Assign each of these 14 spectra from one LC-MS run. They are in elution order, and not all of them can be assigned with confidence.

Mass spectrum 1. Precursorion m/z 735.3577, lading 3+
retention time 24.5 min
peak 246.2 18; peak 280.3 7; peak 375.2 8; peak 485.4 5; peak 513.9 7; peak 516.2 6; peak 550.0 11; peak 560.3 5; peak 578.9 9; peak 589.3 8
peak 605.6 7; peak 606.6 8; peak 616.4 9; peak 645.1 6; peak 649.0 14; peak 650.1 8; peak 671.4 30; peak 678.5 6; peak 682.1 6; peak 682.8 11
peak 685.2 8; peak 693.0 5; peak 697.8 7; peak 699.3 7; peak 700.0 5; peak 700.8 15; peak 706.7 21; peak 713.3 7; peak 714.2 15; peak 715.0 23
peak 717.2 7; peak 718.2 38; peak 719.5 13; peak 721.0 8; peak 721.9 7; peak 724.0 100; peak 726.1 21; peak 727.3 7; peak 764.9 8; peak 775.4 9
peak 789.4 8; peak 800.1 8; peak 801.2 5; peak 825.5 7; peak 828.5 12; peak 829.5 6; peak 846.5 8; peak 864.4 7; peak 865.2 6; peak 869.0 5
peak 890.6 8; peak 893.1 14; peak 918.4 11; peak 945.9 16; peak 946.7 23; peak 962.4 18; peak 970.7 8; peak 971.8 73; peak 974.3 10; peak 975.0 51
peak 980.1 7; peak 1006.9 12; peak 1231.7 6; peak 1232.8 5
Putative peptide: none found

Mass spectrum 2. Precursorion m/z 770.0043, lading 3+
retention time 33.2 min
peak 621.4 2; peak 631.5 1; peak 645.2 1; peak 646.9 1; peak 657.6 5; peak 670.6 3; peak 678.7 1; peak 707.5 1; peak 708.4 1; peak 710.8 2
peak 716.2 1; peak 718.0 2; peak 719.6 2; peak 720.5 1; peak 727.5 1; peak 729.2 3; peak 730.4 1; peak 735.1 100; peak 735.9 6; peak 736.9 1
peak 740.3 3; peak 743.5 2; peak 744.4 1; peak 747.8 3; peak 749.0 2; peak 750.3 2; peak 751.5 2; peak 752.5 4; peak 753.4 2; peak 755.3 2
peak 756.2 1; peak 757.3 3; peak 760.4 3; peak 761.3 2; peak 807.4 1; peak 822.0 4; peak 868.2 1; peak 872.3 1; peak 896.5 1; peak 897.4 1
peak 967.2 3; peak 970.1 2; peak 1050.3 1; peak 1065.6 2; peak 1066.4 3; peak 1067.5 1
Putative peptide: unidentified

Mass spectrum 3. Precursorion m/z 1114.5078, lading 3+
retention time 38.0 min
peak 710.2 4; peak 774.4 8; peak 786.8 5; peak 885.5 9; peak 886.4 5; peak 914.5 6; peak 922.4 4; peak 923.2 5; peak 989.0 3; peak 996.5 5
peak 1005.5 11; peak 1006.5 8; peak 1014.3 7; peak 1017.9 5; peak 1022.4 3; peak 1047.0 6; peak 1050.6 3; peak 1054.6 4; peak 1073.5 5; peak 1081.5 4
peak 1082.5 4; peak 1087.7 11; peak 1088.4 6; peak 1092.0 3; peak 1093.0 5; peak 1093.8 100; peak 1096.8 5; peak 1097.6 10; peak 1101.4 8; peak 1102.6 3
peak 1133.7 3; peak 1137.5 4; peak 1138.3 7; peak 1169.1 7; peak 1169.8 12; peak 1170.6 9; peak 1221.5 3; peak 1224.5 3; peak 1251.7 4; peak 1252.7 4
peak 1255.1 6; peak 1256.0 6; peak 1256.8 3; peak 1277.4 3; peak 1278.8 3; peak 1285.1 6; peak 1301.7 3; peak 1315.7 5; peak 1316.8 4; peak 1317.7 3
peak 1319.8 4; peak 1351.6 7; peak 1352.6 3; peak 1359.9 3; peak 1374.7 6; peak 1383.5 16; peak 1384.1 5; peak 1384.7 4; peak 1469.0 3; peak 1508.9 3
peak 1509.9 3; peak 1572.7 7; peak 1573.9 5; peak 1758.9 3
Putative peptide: GFSGLDGAKGDAGPAGPKGEP(+15.99)GSP(+15.99)GENGAP(+15.99)GQM(+15.99)GPR, probability 0.25; alternatively GFSGLDGAKGDAGPAGPKGEP(+15.99)GSP(+15.99)GENGAP(+15.99)GQMGP(+15.99)R, probability 0.15
Positional isomers that this scan does not fully resolve.
Labelled peaks for the leading candidate: 774.4 (y7+), 885.5 (b20++ or y9-NH3+), 1005.5 (b11+), 1006.5 (b11+ isotope), 1169.1 (y25++), 1255.1 (y27++), 1301.7 (b15+), 1315.7 (y13+), 1316.8 (y13+ isotope), 1383.5 (y30++), 1572.7 (y16+), 1573.9 (y16+ isotope), 1758.9 (y18+)

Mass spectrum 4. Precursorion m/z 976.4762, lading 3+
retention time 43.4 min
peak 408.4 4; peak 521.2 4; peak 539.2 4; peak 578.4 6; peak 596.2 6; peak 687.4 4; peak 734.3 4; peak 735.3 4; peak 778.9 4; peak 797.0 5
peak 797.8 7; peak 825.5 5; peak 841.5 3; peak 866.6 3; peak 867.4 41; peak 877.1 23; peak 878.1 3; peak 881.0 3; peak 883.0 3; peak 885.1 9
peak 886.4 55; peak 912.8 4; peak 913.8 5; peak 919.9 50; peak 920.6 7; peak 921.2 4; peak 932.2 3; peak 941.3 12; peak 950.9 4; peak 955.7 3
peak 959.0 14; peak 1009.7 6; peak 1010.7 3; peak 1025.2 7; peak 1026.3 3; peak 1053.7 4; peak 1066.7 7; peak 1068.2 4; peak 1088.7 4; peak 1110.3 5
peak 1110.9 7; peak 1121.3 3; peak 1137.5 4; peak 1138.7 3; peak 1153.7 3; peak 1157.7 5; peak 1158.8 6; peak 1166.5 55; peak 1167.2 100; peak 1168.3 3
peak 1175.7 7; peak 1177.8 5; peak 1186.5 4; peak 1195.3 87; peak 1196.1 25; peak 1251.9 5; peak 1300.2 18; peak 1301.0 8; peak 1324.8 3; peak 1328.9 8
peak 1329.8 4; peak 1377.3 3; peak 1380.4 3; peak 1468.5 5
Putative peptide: none found

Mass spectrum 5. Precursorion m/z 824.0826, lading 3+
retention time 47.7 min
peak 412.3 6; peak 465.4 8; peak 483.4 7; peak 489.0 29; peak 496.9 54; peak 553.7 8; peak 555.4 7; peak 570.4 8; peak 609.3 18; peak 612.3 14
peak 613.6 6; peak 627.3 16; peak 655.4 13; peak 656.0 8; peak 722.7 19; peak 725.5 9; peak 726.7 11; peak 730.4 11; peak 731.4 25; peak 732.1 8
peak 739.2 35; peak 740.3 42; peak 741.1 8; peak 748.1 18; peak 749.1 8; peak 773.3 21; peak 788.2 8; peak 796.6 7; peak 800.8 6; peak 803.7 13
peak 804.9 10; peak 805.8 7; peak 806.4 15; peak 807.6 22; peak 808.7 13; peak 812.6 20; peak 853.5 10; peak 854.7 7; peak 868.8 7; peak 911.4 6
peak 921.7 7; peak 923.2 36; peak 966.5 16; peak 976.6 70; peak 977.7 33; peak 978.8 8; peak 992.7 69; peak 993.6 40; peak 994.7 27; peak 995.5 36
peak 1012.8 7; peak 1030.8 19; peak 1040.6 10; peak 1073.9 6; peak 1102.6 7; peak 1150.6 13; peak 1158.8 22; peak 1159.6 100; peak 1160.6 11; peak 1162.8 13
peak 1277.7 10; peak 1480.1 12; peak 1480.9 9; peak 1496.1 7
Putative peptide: not identified

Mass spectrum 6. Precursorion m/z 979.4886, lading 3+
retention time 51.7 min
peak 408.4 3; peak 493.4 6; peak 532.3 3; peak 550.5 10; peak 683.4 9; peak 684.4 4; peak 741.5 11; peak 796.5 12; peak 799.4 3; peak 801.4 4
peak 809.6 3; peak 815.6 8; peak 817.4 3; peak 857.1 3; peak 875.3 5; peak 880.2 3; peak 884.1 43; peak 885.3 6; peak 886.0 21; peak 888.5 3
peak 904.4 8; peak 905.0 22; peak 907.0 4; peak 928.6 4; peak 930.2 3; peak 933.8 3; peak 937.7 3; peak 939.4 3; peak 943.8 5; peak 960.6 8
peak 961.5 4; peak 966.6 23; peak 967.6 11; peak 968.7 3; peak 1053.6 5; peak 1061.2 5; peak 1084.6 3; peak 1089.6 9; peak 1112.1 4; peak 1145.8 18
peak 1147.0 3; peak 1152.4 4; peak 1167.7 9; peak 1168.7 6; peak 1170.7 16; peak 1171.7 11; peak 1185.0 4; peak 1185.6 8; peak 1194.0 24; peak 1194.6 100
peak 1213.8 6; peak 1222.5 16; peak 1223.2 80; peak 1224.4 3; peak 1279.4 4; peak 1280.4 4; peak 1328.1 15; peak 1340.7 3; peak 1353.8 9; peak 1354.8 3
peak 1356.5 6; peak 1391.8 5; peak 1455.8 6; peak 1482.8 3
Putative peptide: GPAGPIGPP(+15.99)GPAGQP(+15.99)GDKGEGGSP(+15.99)GLP(+15.99)GIAGPR, probability 0.65
Labelled peaks: 493.4 (b6+), 550.5 (b7+), 683.4 (y7+), 684.4 (y7+ isotope), 741.5 (y16++), 796.5 (y8+), 817.4 (b10+), 884.1 (y19++), 966.6 (y10+), 1053.6 (y11+), 1145.8 (y25++), 1167.7 (y13+), 1168.7 (y13+ isotope), 1170.7 (b14+), 1171.7 (b14+ isotope), 1194.0 (y26++), 1222.5 (y27++), 1279.4 (y28++), 1328.1 (y29++), 1340.7 (b16+), 1353.8 (y15+), 1354.8 (y15+ isotope), 1356.5 (y30++), 1391.8 (y31++), 1455.8 (b17+)

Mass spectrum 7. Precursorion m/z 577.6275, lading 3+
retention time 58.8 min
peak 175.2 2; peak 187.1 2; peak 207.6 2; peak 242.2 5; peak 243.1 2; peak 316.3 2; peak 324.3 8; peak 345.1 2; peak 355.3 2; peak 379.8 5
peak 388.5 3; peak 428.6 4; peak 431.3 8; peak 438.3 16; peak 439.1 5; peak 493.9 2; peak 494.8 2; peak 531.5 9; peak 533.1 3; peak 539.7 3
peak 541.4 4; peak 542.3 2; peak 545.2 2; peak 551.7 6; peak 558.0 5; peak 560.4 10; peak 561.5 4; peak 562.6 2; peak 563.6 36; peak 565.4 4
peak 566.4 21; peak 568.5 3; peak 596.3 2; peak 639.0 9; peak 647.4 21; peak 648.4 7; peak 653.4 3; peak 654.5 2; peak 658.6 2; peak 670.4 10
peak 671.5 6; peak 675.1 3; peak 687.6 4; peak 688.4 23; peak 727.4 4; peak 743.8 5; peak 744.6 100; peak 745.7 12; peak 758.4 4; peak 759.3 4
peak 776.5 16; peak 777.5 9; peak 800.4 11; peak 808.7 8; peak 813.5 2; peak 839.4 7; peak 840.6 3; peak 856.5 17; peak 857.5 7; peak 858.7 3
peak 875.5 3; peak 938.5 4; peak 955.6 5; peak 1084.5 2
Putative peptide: (+43.01)-VRELEGEVESEQKR, probability 0.85
Labelled peaks: 175.2 (y1+), 324.3 (y5++), 431.3 (y3+), 438.3 (y7++), 531.5 (y9++), 541.4 (b4+), 542.3 (b4+ isotope), 560.4 (y4+), 561.5 (y4+ isotope), 647.4 (y5+), 648.4 (y5+ isotope), 653.4 (b5-NH3+), 670.4 (b5+), 671.5 (b5+ isotope), 727.4 (b6+), 776.5 (y6+), 777.5 (y6+ isotope), 839.4 (b7-NH3+), 840.6 (b7-NH3+ isotope), 856.5 (b7+), 875.5 (y7+), 938.5 (b8-NH3+), 955.6 (b8+), 1084.5 (b9+)

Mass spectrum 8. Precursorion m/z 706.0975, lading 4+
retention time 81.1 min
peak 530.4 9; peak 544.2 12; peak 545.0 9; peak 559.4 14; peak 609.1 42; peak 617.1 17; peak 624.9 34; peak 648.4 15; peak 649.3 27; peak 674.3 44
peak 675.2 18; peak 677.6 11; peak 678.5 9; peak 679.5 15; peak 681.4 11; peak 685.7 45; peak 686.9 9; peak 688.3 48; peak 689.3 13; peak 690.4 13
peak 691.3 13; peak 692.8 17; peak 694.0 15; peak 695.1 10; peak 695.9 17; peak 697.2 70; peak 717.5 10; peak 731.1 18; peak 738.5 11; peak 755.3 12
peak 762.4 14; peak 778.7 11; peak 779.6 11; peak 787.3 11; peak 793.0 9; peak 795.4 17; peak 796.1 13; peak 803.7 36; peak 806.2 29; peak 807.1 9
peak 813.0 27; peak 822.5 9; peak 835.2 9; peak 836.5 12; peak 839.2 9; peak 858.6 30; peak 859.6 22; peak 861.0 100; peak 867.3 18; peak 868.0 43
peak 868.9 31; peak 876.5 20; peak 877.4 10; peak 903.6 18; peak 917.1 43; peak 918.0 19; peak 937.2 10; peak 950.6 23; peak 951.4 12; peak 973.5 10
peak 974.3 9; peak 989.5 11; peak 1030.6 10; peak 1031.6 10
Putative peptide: TREGN(+0.98)DLYHEMIESGVINLKDATSK, probability 0.85
Labelled peaks: 559.4 (b5+), 609.1 (b10++), 617.1 (y12++), 624.9 (y17+++), 649.3 (y6+), 674.3 (b6+), 675.2 (b6+ isotope), 681.4 (y13++), 731.1 (b12++), 762.4 (y7+), 795.4 (b13++), 803.7 (y15++), 868.0 (y16++), 876.5 (y8+), 877.4 (y8+ isotope), 917.1 (b16++), 973.5 (b17++), 989.5 (y9+), 1030.6 (b18++)

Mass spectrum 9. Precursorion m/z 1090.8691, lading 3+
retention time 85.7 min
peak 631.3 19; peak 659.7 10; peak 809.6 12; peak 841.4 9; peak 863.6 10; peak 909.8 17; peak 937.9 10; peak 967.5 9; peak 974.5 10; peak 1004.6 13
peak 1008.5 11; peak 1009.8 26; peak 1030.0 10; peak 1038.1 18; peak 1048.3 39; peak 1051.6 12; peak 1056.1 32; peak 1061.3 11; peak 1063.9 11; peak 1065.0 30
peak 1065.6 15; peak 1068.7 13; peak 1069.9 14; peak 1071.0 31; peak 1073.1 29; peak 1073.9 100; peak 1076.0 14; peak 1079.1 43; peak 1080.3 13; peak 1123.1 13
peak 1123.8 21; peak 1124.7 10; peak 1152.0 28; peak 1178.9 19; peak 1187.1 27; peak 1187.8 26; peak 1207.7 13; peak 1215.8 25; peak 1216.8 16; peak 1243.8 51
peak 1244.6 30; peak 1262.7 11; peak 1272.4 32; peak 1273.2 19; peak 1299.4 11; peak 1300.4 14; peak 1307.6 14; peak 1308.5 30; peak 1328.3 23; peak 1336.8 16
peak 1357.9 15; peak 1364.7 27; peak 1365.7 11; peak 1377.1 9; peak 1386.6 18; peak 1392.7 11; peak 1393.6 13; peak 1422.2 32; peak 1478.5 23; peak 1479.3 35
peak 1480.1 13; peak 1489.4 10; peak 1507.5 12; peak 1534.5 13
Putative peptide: none found

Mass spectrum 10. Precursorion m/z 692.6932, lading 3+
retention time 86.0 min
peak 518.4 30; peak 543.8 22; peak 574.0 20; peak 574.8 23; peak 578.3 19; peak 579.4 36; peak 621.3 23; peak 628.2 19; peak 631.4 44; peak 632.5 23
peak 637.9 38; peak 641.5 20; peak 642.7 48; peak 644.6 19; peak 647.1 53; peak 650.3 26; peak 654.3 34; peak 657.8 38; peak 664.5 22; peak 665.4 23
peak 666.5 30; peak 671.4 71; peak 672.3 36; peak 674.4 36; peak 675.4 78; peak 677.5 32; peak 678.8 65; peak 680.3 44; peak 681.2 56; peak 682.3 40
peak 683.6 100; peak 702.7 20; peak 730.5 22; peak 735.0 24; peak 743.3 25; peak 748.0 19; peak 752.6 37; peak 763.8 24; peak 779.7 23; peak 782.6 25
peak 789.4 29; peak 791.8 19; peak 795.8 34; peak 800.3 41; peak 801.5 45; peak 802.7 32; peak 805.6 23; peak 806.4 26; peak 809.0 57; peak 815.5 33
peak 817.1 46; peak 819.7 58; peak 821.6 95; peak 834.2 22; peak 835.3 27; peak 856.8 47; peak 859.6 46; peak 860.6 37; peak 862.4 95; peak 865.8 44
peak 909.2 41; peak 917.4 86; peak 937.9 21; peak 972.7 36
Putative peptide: unknown

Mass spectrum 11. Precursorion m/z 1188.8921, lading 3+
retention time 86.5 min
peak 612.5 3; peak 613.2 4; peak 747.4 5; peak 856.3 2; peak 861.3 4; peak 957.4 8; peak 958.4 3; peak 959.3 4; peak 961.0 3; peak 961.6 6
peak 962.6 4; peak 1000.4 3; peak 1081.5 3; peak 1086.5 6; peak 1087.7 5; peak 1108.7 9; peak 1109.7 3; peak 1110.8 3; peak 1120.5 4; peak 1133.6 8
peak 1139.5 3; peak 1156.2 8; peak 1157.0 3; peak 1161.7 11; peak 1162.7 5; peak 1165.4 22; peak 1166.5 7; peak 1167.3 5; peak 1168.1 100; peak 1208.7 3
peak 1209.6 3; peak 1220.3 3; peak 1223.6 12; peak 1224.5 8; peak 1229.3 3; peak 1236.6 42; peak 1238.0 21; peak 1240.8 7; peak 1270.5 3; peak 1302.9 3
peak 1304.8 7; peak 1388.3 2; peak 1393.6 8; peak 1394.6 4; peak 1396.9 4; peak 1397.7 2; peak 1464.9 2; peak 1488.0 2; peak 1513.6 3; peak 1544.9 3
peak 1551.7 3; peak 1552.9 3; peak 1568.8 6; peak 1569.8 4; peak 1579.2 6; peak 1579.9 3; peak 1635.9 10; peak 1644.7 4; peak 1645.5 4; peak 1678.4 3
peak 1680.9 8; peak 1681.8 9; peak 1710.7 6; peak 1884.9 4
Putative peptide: (+57.02)-FRC(+57.02)PETLFQPSFIGM(+15.99)ESAGIHETTYNSIMK, probability 0.25; alternatively FRC(+57.02)PE(+57.02)TLFQPSFIGM(+15.99)ESAGIHETTYNSIMK, probability 0.10
Positional isomers that this scan does not fully resolve.
Labelled peaks for the leading candidate: 747.4 (b5+), 957.4 (y8+), 958.4 (y8+ isotope), 961.6 (b7+), 962.6 (b7+ isotope), 1108.7 (b8+), 1109.7 (b8+ isotope), 1165.4 (y21++), 1223.6 (y10+), 1224.5 (y10+ isotope), 1229.3 (y22++), 1236.6 (b9+), 1304.8 (b22++), 1393.6 (y12+), 1394.6 (y12+ isotope), 1551.7 (y14+), 1552.9 (y14+ isotope)

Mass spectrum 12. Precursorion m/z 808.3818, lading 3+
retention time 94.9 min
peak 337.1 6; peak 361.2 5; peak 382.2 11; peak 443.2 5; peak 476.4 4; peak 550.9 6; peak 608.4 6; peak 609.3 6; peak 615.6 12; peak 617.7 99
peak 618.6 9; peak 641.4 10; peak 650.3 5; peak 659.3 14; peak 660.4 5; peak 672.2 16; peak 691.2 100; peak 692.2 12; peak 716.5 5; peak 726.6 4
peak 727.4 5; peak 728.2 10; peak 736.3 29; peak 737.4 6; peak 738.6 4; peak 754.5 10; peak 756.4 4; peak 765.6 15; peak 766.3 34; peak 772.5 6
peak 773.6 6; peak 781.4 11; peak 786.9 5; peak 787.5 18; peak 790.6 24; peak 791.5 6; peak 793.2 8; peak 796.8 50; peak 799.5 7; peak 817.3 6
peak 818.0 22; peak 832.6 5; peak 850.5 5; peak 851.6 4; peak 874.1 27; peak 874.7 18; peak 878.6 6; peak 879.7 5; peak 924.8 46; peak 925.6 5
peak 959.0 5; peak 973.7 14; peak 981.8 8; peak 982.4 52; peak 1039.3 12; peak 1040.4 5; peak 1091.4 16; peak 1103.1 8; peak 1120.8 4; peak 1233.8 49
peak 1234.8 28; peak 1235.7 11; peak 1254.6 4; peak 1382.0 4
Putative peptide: ELW(+31.99)DTLYQLETDKFEFGEK, probability 0.90
Labelled peaks: 550.9 (y9++), 615.6 (y10++), 659.3 (b5-H2O+), 660.4 (b5-H2O+ isotope), 672.2 (y11++), 736.3 (y12++), 756.4 (y6+), 765.6 (y18+++), 772.5 (b6-H2O+), 790.6 (b6+), 791.5 (b6+ isotope), 874.1 (y14++), 924.8 (y15++), 982.4 (y16++), 1091.4 (y17++)

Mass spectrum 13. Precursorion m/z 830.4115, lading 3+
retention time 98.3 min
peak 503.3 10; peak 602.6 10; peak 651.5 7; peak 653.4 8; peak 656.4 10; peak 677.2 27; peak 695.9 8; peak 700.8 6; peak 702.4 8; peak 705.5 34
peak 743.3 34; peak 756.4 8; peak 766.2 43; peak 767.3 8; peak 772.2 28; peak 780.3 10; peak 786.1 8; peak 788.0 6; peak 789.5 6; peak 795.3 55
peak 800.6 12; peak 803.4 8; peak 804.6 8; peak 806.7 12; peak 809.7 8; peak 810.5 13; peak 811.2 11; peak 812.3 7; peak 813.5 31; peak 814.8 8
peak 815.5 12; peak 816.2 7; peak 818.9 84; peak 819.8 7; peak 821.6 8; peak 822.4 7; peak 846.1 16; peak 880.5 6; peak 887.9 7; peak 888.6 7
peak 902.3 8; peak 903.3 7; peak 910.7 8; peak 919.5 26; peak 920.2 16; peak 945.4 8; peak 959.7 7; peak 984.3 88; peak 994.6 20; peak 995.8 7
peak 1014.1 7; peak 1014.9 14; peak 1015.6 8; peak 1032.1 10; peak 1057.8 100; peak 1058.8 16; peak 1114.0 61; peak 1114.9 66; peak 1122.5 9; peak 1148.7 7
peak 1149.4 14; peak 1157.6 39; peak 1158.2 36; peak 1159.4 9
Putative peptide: no peptide assigned

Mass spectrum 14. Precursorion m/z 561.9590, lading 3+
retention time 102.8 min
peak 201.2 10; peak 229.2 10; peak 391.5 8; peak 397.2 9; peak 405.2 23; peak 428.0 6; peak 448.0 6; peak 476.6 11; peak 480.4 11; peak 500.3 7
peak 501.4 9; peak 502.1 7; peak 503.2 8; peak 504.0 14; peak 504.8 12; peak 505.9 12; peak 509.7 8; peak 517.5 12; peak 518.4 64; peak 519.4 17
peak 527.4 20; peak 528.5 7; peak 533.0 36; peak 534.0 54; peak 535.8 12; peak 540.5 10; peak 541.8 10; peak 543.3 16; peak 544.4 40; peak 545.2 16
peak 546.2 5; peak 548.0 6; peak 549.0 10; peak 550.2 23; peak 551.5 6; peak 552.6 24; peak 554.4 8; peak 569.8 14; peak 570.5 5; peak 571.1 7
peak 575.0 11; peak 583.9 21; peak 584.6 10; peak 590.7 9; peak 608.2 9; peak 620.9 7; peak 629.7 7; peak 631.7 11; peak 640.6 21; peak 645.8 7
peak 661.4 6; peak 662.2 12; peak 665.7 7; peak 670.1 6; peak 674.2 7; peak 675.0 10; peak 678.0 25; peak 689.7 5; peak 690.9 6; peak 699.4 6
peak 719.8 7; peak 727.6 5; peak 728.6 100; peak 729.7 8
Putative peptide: DLTDYLM(+15.99)K(+57.02)ILTER, probability 0.45; alternatively DLTD(+57.02)YLM(+15.99)KILTER, probability 0.25
Positional isomers that this scan does not fully resolve.
Labelled peaks for the leading candidate: 201.2 (a2+), 229.2 (b2+), 405.2 (y3+), 500.3 (y4-H2O+), 518.4 (y4+), 519.4 (y4+ isotope), 527.4 (b8++), 583.9 (b9++), 608.2 (b5+), 640.6 (b10++), 678.0 (y10++), 690.9 (b11++), 728.6 (y11++)

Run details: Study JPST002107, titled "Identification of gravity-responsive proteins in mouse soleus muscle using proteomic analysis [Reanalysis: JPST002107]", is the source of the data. The sample is from Mus musculus. Experimental condition: strain: C57BL/6J; material: soleus muscle; treatment: hypergravity. Cleaved with trypsin. Spectrometer: LTQ Orbitrap Elite. Fragments were measured at unit resolution, so match them within 0.5 m/z.